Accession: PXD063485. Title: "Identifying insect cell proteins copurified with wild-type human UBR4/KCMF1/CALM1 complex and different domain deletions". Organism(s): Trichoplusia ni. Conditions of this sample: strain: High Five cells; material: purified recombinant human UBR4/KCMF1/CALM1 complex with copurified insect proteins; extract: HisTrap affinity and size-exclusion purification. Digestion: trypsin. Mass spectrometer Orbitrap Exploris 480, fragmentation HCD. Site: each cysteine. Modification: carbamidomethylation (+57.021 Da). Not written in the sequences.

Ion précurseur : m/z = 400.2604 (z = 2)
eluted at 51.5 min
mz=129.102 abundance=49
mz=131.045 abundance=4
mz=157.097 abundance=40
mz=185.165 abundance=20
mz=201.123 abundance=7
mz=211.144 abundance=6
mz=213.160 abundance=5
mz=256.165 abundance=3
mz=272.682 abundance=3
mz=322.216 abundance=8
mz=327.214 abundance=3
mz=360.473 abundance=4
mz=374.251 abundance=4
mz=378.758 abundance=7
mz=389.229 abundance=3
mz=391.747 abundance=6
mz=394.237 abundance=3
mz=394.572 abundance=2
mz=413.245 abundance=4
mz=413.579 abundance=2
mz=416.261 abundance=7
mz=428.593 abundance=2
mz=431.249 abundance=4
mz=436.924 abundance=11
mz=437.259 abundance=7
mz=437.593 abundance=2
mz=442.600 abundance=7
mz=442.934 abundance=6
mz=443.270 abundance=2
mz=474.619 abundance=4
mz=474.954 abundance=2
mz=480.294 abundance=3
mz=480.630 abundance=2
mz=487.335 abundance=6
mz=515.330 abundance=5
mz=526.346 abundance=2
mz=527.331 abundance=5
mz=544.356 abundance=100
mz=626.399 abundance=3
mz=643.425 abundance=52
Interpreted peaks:
129.102,a_1
157.097,b_1
201.123,y_2-NH3
256.165,b_2
272.682,y_5++
322.216,y_6++
327.214,GIR internal
374.251,y_3
391.747,p-NH3++
487.335,y_4
527.331,y_5-NH3
544.356,y_5
626.399,y_6-NH3
643.425,y_6
Match: (carb)-LVGIRAK (confidence 85%)
Chemical formula: C35H66N12O9
Calculated monoisotopic mass: 798.5076 Da
Precursor error: -1.7 ppm
Organism: Trichoplusia ni
Order not fixed by the main ion series: R5-K7